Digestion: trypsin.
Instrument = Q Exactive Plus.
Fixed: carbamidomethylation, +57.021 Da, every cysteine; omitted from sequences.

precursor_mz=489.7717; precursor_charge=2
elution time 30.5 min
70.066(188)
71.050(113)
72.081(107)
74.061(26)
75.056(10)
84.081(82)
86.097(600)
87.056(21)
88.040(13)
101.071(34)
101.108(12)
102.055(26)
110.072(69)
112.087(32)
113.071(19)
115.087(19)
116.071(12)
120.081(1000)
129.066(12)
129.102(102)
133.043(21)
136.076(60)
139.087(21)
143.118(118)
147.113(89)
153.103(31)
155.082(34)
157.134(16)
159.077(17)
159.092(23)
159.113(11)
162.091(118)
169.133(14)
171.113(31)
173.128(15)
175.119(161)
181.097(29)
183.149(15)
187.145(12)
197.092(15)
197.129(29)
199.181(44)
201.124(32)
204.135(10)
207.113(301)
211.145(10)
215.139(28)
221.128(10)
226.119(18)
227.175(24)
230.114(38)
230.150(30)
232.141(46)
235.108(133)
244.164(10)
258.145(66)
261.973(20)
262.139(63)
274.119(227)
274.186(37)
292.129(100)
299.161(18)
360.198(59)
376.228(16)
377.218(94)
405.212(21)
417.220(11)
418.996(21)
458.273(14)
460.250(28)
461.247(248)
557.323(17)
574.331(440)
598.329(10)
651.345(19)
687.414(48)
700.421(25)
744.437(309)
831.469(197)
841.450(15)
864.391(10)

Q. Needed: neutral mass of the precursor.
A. 977.529 Da, where the mass equals 2 times (m/z − 1.00728).

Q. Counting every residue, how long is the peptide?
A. Residue count: 9.

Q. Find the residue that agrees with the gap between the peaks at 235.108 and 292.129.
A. The match is glycine (G): gap 57.021, residue mass 57.021.

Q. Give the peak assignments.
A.
y1 +R	175.12
y2 +G	232.14
y3 +Q	360.20
y4 +T	461.25
y5 +I	574.33
y6 +I	687.41
y7 +G	744.44
y8 +S	831.47
b2 +FS	235.11
b3 +G	292.13
b4 +I	405.21
b3-H2O	274.12
a2	207.11
a4	377.22
internal-GI-CO	143.12
internal-GI	171.11
internal-IT-CO	187.15
internal-IT-H2O	197.13
internal-II-CO	199.18
internal-IT	215.14
internal-II	227.18
internal-TQ	230.11
internal-SGI	258.15
Imm-T	74.06
Imm-L/I	86.10
Imm-Q	101.07
Imm-R-NH3	112.09
Imm-F	120.08

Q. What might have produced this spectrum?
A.
  FSGIITQGR (prob. 0.99)

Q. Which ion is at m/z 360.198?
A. The peak at m/z 360.198 is y3: the last 3 residues (QGR), charge 1+.

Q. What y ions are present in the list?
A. y1, y2, y3, y4, y5, y6, y7 and y8.

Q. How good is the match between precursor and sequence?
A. That is an error of -0.6 ppm, since the calculated m/z is 489.7720.

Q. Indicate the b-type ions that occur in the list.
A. b2, b3 and b4.